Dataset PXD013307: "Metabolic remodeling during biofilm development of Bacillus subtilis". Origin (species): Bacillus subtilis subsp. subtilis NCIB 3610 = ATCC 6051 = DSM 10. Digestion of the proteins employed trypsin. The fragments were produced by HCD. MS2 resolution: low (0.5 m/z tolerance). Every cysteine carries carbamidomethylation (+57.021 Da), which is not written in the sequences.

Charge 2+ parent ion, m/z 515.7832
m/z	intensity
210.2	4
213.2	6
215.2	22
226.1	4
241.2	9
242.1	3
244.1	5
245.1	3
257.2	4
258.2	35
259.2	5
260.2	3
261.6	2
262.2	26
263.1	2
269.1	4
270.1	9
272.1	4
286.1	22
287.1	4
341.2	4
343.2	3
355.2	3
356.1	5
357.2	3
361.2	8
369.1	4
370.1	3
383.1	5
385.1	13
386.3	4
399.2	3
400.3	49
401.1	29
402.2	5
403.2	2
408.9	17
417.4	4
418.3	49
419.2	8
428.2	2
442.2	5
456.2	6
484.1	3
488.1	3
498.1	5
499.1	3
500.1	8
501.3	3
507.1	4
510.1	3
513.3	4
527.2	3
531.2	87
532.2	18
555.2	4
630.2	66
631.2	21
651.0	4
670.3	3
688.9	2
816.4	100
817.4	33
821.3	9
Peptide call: DVWVIGVDK (prob. 99%)
Calculated mass: 1029.5495 Da | Precursor error: +2.3 ppm | Matched intensity: 61% | Bond coverage: 6 of 8 | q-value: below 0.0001 | Source protein: ABC transporter guanosine-binding protein NupN (nupN, O05252) | Location: 253-261 | Protein's organism: Bacillus subtilis | Stretches of unproven order: D1-V2, D8-K9
Identified fragments: 816.4 = y7 | 531.2 = y5 | 630.2 = y6 | 418.3 = y4 | 817.4 = y7+i | 262.2 = y2 | 215.2 = b2 | 631.2 = y6+i | 532.2 = y5+i | 408.9 = y7²⁺ | 419.2 = y4+i | 500.1 = b4 | 361.2 = y3 | 244.1 = y2-H2O | 383.1 = b3-H2O | 513.3 = y5-H2O | 670.3 = b6 | 501.3 = b4+i | 343.2 = y3-H2O